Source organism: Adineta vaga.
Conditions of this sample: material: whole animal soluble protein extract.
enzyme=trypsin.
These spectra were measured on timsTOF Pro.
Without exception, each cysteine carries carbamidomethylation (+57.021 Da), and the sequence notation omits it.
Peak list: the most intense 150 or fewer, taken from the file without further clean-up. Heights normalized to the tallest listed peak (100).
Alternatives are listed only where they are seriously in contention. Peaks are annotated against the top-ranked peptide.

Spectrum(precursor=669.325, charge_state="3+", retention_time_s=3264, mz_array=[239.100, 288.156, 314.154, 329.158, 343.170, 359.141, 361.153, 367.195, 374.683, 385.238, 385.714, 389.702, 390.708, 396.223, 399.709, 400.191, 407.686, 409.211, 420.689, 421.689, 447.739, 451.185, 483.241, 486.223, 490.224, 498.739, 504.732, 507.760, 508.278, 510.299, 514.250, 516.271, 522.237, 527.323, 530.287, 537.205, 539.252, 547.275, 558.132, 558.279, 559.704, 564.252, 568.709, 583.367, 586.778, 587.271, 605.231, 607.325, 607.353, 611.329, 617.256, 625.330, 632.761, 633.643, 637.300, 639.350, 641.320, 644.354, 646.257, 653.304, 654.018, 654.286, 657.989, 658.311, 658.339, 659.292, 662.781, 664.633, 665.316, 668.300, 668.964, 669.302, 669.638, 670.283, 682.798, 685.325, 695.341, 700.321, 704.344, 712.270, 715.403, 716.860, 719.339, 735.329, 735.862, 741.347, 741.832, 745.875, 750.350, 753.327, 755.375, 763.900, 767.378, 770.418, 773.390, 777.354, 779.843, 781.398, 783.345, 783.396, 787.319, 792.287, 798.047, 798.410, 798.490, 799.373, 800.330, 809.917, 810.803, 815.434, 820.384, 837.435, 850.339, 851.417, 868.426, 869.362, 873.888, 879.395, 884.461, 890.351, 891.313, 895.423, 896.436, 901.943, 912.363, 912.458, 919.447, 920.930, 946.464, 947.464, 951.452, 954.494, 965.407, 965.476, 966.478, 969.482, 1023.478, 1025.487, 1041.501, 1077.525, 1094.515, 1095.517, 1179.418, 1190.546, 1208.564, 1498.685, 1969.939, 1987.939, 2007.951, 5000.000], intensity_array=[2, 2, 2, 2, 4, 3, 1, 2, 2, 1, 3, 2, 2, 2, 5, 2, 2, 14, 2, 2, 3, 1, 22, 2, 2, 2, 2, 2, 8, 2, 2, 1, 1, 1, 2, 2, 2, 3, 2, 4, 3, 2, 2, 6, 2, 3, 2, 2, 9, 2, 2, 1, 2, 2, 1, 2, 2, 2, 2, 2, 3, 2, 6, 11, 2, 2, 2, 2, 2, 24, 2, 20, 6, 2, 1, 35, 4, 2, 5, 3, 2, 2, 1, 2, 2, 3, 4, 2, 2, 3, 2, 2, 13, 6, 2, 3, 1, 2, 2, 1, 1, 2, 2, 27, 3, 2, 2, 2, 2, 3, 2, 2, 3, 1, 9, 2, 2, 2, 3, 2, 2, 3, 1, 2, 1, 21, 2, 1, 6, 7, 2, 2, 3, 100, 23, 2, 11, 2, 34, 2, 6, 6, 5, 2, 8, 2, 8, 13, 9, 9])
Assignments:
b(3): 329.158
b(6)^2: 343.170
int PTC: 359.141
int TCV: 361.153
b(7)-18^2: 390.708
b(7)^2: 399.709
y(3): 409.211
y(8)^2: 483.241
y(4): 508.278
b(5)-18: 539.252
y(5): 607.353
b(6): 685.325
b(12)^2: 700.321
int PTCVVF: 704.344
b(13)-17^2: 741.347
y(6)-17: 750.350
y(6): 767.378
a(7): 770.418
b(7)-17: 781.398
b(7): 798.410
b(14)^2: 799.373
y(7): 868.426
a(8): 884.461
b(8)-17: 895.423
b(8): 912.458
y(8)-18: 947.464
y(8): 965.476
y(8) iso1: 966.478
b(9)-18: 1023.478
b(9): 1041.501
y(9): 1094.515
y(9) iso1: 1095.517
y(10)-18: 1190.546
y(10): 1208.564
b(13): 1498.685
ID: GDRLDQLNEPTCVVFDK
Assignment confidence: firm
Modified residues: only the fixed ones | Molecular formula: C85H136N24O30S | Monoisotopic mass: 2004.9575 Da | Bonds covered: 10 of 16 | Precursor neutral mass: 2004.953 Da